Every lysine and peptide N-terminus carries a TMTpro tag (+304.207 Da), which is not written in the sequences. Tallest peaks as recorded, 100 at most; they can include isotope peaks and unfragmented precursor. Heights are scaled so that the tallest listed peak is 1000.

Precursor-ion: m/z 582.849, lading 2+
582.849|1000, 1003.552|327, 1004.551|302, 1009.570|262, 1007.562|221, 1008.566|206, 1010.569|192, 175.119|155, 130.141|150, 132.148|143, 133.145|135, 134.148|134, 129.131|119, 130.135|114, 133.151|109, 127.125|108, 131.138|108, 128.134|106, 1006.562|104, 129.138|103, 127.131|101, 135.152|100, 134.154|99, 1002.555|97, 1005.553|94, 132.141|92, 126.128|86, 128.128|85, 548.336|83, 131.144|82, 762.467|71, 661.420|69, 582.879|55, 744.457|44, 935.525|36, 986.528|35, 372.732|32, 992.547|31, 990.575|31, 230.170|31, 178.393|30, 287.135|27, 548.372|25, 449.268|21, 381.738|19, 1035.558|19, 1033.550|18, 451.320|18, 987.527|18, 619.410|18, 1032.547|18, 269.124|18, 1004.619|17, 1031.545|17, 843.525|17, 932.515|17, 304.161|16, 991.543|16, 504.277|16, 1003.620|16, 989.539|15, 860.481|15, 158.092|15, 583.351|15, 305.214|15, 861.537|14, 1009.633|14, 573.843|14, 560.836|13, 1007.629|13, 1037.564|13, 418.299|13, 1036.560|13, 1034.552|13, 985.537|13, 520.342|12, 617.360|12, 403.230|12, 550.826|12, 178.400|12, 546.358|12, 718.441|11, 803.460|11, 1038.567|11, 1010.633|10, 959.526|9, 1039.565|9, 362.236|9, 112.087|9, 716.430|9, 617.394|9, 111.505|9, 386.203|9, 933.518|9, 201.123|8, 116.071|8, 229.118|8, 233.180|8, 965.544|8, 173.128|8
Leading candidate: GSVITVER
Probability correct: 0.99
Mods: only the fixed ones
Explained intensity: 59%
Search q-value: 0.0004
Protein: Serine/arginine (SR)-type shuttling mRNA binding protein NPL3 (NPL3, Q01560)
Residues: 265-272
Organism: Saccharomyces cerevisiae
Precursor neutral mass: 1163.683 Da
Residues the ladder does not order: none
Labelled peaks:
m/z 112.09: immonium R-NH3
m/z 126.13: tag reporter
m/z 127.13: tag reporter
m/z 127.13: tag reporter
m/z 128.13: tag reporter
m/z 128.13: tag reporter
m/z 129.13: tag reporter
m/z 129.14: tag reporter
m/z 130.14: tag reporter
m/z 130.14: tag reporter
m/z 131.14: tag reporter
m/z 131.14: tag reporter
m/z 132.14: tag reporter
m/z 132.15: tag reporter
m/z 133.15: tag reporter
m/z 133.15: tag reporter
m/z 134.15: tag reporter
m/z 134.15: tag reporter
m/z 135.15: tag reporter
m/z 158.09: y1-NH3+
m/z 175.12: y1+
m/z 287.14: y2-NH3+
m/z 304.16: y2+
m/z 305.21: cleaved tag
m/z 362.24: b1+
m/z 386.20: y3-NH3+
m/z 403.23: y3+
m/z 449.27: b2+
m/z 504.28: y4+
m/z 520.34: a3+
m/z 548.34: b3+
m/z 573.84: precursor-H2O++
m/z 582.85: precursor++
m/z 583.35: precursor++ M+1
m/z 617.36: y5+
m/z 661.42: b4+
m/z 716.43: y6+
m/z 744.46: b5-H2O+
m/z 762.47: b5+
m/z 803.46: y7+
m/z 843.53: b6-H2O+
m/z 861.54: b6+
m/z 990.58: b7+

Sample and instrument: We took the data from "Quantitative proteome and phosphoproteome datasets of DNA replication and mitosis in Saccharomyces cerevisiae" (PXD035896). Sample from Saccharomyces cerevisiae. Sample conditions: strain: W303; material: cells; genotype: wild type; medium: YEPD (yeast extract, peptone, glucose); method: TMT isobaric labelling. Peptides were generated by digestion with trypsin. Fragmentation method: HCD.